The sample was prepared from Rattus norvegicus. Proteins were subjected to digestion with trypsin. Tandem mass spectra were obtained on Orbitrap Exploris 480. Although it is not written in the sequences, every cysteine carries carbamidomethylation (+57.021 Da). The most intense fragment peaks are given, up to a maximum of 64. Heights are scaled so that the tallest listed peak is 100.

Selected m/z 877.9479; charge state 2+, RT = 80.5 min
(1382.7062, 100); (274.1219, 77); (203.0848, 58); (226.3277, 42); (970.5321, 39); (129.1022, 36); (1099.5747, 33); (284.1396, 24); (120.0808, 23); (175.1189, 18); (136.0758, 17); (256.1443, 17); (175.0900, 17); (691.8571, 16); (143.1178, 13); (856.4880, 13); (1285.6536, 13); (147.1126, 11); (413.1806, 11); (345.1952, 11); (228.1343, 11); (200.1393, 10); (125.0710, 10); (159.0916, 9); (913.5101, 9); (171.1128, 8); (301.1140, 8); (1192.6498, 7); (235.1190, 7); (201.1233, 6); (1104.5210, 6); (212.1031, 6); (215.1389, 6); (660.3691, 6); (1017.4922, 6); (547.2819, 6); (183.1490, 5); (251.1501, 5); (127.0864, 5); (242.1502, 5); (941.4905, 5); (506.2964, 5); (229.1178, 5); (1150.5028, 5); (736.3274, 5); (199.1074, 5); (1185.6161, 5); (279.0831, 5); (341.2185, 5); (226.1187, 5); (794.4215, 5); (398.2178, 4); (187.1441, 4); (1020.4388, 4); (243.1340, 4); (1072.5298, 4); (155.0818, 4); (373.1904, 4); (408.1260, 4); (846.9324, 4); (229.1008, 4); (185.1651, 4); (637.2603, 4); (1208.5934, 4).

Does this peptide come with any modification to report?
No, none to report.

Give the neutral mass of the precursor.
1753.881 Da, obtained as 2 × (m/z − 1.00728).

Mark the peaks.
y1+ +R (175.1189) | y5+ (547.2819) | y6+ +L (660.3691) | y8+ +PV (856.4880) | y9+ +G (913.5101) | y10+ +G (970.5321) | y11+ +E (1099.5747) | y12+ +W (1285.6536) | y13+ +P (1382.7062) | y13++ (691.8571) | b2+ +AM (203.0848) | b3+ +A (274.1219) | b4+ +V (373.1904) | a2+ (175.0900) | a4+ (345.1952) | internal GP-CO (127.0864) | internal AV-CO (143.1178) | internal GP (155.0818) | internal AV (171.1128) | internal LS (201.1233) | internal GGP (212.1031) | internal PW-CO (256.1443) | internal PW (284.1396) | internal PWE (413.1806) | imm. W (159.0916)

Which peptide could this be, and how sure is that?
AMAVPWEGGPVLSAVDR
Est. probability: 0.99

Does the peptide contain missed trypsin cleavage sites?
Missed cleavages: none.

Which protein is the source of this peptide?
WASH complex subunit 2 (Washc2, Q80X08), residues 1085 to 1101 (shared; other genes: 2).

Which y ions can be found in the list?
y1, y5, y6, y8, y9, y10, y11, y12 and y13.

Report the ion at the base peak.
The signal at m/z 1382.7062 corresponds to y13+, namely the last 13 residues (PWEGGPVLSAVDR), charge 1+.